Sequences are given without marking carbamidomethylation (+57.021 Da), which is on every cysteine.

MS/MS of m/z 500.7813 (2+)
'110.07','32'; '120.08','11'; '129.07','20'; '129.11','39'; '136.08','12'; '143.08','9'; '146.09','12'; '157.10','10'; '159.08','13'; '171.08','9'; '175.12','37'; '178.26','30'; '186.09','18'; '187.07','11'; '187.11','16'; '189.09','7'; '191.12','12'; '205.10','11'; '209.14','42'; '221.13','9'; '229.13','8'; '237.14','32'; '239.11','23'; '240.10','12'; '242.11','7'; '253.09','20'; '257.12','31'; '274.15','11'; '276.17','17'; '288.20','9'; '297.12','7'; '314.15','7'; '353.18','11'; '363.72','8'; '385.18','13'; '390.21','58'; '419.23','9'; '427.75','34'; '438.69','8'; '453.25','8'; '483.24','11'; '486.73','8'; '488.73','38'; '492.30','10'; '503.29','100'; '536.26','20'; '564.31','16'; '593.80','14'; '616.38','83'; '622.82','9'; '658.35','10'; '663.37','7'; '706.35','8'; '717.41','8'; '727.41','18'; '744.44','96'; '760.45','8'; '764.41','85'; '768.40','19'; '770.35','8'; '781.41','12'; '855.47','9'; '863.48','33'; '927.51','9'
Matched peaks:
- 175.12: y1 +R
- 276.17: y2 +T
- 390.21: y3 +N
- 503.29: y4 +L
- 616.38: y5 +L
- 744.44: y6 +Q
- 129.07: b2 +AG
- 257.12: b3 +Q
- 385.18: b4 +Q
- 727.41: y6-NH3
- 363.72: y6-H2O²⁺
- 855.47: y7-NH3
- 427.75: y7-H2O²⁺
- 239.11: b3-H2O
- 240.10: b3-NH3
- 229.13: a3
- 186.09: int(GQ)
- 314.15: int(GQQ)
Best candidate: AGQQLLNTR
Reliability: 99%
Theoretical neutral mass: 999.5461 Da
Mass error: +1.9 ppm
Intensity explained: 44%
Backbone bonds with an ion: 7 of 8
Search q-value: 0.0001
Protein: histidine kinase (RHE_CH03609, Q2K472)
Protein positions: 111-119
Species: Rhizobium etli
Neutral mass: 999.548 Da
Order not shown by the fragments: A1-G2

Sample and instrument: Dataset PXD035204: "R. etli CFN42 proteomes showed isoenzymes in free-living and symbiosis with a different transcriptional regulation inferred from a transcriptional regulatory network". Sample organism: Rhizobium etli CFN 42. Recorded for this sample: strain: CFN42; material: free-living cells; setting: free-living culture; time: 6 h growth; medium: minimal medium with ammonium chloride and succinate. The digestion used trypsin. Recorded with HCD fragmentation (instrument: LTQ).